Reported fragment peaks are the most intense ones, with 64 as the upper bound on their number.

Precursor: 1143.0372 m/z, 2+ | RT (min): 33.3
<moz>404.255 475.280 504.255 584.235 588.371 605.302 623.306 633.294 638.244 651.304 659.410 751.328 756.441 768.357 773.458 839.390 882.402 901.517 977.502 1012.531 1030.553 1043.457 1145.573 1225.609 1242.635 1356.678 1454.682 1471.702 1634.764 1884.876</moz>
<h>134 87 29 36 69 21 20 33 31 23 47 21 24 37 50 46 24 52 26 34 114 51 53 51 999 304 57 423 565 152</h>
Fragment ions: y4 (404.255), y5 (475.280), y6 (588.371), y7 (659.410), y8 (773.458), y9 (901.517), y10 (1030.553), y11 (1145.573), y12 (1242.635), y13 (1356.678), y14 (1471.702), y15 (1634.764), y17 (1884.876), b6 (651.304), y10-H2O (1012.531), y12-NH3 (1225.609), y14-NH3 (1454.682), b6-H2O (633.294), a6 (623.306), int PDEQN (584.235)
Sequence: TVAESYYDNPDEQNALASLGK
Match probability: 0.99
Mods: none | Monoisotopic mass: 2284.0495 Da | Error: +4.5 ppm | Share of listed intensity explained: 91% | Bonds covered: 13 of 20 | Peptide ends: one end was not made by the enzyme

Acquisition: Species of origin: Arabidopsis thaliana. Sample conditions: material: rosette leaf, StrepTactin affinity eluate. The digest was prepared with trypsin. Note that the instrument was Q Exactive.